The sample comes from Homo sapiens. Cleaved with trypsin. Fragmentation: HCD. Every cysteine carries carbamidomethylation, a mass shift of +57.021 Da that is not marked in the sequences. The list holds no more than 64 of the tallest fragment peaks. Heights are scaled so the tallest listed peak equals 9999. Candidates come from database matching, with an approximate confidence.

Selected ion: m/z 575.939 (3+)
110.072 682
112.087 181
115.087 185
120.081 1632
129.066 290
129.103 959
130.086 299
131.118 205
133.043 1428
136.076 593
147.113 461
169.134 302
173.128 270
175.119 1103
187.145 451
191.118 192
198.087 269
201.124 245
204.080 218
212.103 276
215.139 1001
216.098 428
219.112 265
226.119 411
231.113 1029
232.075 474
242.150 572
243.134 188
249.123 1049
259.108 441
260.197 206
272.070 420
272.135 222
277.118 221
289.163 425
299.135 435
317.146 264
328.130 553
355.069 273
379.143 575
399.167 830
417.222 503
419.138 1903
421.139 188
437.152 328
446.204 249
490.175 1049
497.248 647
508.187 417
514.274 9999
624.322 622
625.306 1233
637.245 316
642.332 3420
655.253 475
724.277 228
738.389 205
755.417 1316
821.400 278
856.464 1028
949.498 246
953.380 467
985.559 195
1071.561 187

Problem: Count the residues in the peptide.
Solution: It has 14 residues.

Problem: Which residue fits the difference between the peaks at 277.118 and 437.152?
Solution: gap=160.034; residue=cysteine (C) with carbamidomethylation; residue mass=160.031

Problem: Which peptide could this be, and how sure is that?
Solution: EFCAFSQTLQPQNR 99%

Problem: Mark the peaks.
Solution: {"112.087": "R-NH3 immonium", "120.081": "F immonium", "133.043": "C(cam) immonium", "175.119": "y1", "187.145": "int TL-CO", "191.118": "int AF-CO", "198.087": "int SQ-H2O", "204.080": "int CA-CO", "215.139": "int TL", "216.098": "int SQ", "219.112": "int AF", "226.119": "int QP", "232.075": "int CA", "242.150": "int LQ", "249.123": "a2", "259.108": "b2-H2O", "272.135": "y2-NH3", "277.118": "b2", "289.163": "y2", "299.135": "int SQT-H2O", "317.146": "int SQT", "379.143": "int FCA", "417.222": "y3", "419.138": "b3-H2O", "437.152": "b3", "490.175": "b4-H2O", "497.248": "y4-NH3", "508.187": "b4", "514.274": "y4", "625.306": "y5-NH3", "637.245": "b5-H2O", "642.332": "y5", "655.253": "b5", "724.277": "b6-H2O", "738.389": "y6-NH3", "755.417": "y6", "856.464": "y7", "953.380": "b8-H2O", "1071.561": "y9"}

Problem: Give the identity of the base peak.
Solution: The identity of the m/z 514.274 peak is y4: the last 4 residues (PQNR), charge 1+.

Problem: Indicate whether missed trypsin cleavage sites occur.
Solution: No.

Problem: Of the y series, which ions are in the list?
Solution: y1, y2, y3, y4, y5, y6, y7 and y9.